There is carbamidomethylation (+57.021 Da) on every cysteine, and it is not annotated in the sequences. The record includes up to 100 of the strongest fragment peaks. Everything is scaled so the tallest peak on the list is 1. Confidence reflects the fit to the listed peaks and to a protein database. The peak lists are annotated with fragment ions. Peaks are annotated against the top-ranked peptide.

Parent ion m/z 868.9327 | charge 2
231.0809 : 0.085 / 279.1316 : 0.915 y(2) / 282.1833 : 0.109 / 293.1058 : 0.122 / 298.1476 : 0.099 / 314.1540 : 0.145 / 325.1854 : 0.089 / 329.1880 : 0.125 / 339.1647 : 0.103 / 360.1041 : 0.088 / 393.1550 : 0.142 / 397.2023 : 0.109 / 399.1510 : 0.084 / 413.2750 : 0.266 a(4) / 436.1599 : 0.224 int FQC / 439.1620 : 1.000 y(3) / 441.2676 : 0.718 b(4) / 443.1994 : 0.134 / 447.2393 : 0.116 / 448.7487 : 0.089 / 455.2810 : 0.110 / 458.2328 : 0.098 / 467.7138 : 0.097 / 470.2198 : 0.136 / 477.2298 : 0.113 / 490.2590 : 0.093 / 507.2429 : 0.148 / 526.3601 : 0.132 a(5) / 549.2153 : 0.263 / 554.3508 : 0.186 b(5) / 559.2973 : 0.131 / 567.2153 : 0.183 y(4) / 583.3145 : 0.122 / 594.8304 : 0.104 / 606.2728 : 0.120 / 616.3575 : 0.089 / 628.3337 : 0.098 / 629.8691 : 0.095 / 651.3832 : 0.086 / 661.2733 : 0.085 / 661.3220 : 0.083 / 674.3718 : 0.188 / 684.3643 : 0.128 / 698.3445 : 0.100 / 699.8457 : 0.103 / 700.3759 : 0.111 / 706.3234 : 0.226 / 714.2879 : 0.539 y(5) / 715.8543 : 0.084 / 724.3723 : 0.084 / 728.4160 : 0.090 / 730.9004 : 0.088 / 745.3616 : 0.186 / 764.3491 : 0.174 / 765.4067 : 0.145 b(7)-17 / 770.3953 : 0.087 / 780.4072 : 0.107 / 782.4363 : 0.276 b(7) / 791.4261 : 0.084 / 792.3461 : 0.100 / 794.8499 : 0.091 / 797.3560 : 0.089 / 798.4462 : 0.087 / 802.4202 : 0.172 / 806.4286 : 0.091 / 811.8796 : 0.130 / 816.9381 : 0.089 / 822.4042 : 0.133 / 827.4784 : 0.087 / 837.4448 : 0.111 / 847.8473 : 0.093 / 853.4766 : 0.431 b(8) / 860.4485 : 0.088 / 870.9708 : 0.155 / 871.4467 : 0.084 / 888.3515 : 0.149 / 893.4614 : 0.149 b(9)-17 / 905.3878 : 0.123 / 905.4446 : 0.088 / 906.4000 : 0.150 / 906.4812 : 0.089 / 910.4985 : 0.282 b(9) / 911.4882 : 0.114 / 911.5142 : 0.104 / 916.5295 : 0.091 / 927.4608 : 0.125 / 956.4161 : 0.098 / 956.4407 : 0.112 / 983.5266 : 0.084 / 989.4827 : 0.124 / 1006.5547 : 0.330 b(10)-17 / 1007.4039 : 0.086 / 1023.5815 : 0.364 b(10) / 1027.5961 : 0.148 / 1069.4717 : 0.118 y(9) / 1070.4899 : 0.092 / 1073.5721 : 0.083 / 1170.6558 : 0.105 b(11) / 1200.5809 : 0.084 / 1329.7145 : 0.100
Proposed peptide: LDVLINNAGIFQCPY
ID confidence: 99%
PTMs: only the fixed ones | Precursor error: -5.5 ppm | Intensity explained: 41% | Backbone bonds with an ion: 10 of 14 | Protein: Retinol dehydrogenase 14 (RDH14, Q9HBH5) | Position in protein: 136-150 | Organism: Homo sapiens | Cleavage: one end was not made by the enzyme

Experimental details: Sample origin: Homo sapiens. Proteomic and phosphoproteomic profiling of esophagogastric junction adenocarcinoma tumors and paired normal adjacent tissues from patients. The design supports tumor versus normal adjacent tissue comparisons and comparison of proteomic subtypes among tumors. Cleavage enzyme: trypsin. These spectra were measured on autoflex.